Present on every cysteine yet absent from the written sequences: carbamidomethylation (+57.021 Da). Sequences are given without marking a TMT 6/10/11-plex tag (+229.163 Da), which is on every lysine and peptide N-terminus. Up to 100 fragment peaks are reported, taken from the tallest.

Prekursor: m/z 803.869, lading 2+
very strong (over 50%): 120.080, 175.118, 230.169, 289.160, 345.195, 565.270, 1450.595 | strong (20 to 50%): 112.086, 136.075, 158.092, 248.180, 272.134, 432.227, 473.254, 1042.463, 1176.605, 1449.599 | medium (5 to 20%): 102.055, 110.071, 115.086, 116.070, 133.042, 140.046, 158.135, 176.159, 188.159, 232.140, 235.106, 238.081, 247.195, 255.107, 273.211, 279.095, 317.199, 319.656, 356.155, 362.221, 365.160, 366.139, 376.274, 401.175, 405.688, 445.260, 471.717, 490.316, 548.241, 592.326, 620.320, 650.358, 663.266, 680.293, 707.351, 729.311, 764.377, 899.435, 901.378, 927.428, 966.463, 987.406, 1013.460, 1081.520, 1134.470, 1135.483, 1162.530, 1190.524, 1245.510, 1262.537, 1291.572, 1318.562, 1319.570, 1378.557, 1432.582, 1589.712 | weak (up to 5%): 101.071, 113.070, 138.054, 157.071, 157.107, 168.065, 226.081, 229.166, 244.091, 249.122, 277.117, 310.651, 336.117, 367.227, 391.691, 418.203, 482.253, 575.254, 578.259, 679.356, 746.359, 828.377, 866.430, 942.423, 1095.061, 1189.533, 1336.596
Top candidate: DQFSGYDFENR (confident, 99%)
Molecular formula: C68[13C]4H100N17[15N]O24
Theoretical neutral mass: 1605.7262 Da
Bonds covered: 10 of 10
Protein: Tetratricopeptide repeat protein 39C (NEMVEDRAFT_v1g120193, A7SJ47)
Protein's organism: Nematostella vectensis
Measured neutral mass: 1605.723 Da
Peak identities: 175.118 = y1, 289.160 = y2, 418.203 = y3, 565.270 = y4, 680.293 = y5, 987.406 = y8, 1134.470 = y9, 1262.537 = y10, 345.195 = b1, 473.254 = b2, 620.320 = b3, 707.351 = b4, 764.377 = b5, 927.428 = b6, 1042.463 = b7, 1189.533 = b8, 1318.562 = b9, 157.107 = y1-H2O, 158.092 = y1-NH3, 272.134 = y2-NH3, 401.175 = y3-NH3, 548.241 = y4-NH3, 663.266 = y5-NH3, 1245.510 = y10-NH3, 746.359 = b5-H2O, 317.199 = a1, 445.260 = a2, 592.326 = a3, 679.356 = a4, 899.435 = a6, 226.081 = int(EN-H2O), 235.106 = int(FS), 244.091 = int(EN), 249.122 = int(FE-CO), 277.117 = int(FE), 279.095 = int(YD), 336.117 = int(GYD), 101.071 = Imm-Q, 102.055 = Imm-E, 112.086 = Imm-R-NH3, 120.080 = Imm-F, 136.075 = Imm-Y, 230.169 = cleaved tag

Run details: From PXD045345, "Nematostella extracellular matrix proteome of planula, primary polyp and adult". Sample origin: Nematostella vectensis. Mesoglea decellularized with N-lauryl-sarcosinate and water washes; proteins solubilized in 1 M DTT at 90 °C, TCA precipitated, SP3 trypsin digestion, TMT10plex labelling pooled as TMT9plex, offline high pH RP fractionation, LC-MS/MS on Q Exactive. Experimental condition: material: decellularized mesoglea (extracellular matrix). Proteolytic enzyme: trypsin. The spectra were recorded on Q Exactive.